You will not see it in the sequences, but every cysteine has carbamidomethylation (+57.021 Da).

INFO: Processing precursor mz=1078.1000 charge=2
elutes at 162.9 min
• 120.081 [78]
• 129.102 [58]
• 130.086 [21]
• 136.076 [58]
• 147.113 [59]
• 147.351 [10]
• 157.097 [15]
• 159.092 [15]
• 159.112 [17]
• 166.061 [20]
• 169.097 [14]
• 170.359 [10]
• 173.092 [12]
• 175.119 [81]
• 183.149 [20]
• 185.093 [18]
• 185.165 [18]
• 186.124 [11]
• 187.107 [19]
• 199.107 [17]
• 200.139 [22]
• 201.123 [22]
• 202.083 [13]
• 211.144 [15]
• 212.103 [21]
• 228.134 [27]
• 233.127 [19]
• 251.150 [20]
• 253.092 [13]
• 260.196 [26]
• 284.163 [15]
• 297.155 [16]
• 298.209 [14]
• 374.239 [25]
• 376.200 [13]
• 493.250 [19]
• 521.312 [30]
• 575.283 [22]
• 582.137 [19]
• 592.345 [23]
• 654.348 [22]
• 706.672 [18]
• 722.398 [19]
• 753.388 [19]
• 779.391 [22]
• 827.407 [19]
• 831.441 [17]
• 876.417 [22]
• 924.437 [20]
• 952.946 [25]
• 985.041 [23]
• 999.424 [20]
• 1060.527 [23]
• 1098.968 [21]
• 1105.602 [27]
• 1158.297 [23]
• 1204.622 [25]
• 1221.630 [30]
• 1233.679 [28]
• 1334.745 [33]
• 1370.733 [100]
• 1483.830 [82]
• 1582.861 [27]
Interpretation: SVGNTLVLHQTALVEAFNLK as its M+1 isotope
Confidence in the match: good
Other possibilities: none close
Modified residues: none; Calculated mass: 2153.1845 Da; Intensity explained: 41%; Backbone bonds with an ion: 10 of 19
Fragment ions:
mz,ion
147.113,y1
260.196,y2
374.239,y3
521.312,y4
592.345,y5
1233.679,y11
1370.733,y12
1483.830,y13
187.107,b2
1334.745,b13
129.102,y1-H2O
130.086,y1-NH3
169.097,b2-H2O
654.348,b7-NH3
1204.622,b12-NH3
159.112,a2
120.081,imm(F)

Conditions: Taxon: Homo sapiens. Experimental condition: run type: fraction series; strain: HEK293; material: cells; dose: 250 µg peptide; fraction: 06. Peptides were generated by digestion with trypsin. Fragmentation by HCD.